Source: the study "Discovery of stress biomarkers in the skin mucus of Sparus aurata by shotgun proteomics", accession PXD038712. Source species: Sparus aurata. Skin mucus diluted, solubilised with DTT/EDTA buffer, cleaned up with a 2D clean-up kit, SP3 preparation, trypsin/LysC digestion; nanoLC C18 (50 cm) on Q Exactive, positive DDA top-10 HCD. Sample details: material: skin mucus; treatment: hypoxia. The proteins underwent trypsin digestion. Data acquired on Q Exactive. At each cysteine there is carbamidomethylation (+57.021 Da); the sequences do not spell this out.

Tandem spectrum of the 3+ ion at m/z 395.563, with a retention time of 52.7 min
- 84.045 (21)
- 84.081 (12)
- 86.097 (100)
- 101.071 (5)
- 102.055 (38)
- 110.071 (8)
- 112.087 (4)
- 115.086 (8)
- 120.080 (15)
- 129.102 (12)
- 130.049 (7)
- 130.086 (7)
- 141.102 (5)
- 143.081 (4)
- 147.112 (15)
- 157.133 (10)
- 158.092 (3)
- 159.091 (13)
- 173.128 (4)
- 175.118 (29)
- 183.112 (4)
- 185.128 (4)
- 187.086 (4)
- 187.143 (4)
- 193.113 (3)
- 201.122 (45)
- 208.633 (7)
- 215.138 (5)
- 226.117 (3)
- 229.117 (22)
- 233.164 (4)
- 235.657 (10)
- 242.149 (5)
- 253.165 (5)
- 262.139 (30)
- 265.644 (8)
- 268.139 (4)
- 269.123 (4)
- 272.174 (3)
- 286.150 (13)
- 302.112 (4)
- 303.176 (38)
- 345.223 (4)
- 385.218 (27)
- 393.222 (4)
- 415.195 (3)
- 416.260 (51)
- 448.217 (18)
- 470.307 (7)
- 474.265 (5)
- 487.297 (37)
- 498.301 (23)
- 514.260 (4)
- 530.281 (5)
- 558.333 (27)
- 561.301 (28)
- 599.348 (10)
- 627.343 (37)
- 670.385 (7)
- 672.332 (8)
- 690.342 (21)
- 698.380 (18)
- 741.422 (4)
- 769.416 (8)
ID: IRDLEAALQR (prob. 99%)
PTMs: none
Elemental formula: C50H89N17O16
Calculated monoisotopic mass: 1183.6673 Da
Cleavages seen: 7 of 9
Source protein: Keratin, type II cytoskeletal 8-like (LOC115583920, A0A671XHD7)
Species: Sparus aurata
Peaks accounted for: 84.045 imm. E-18, 86.097 imm. L/I, 101.071 imm. Q, 102.055 imm. E, 112.087 imm. R-17, 115.086 internal AA-28, 143.081 internal AA, 157.133 internal AL-28, 158.092 y1-17, 175.118 y1, 185.128 internal AL, 193.113 b3^2+, 201.122 internal DL-28, 208.633 y3^2+, 229.117 internal DL, 242.149 internal LQ, 253.165 b2-17, 286.150 y2-17, 303.176 y2, 385.218 b3, 416.260 y3, 470.307 a4, 487.297 y4, 498.301 b4, 514.260 internal RDLE, 558.333 y5, 599.348 a5, 627.343 b5, 670.385 a6, 698.380 b6, 741.422 a7, 769.416 b7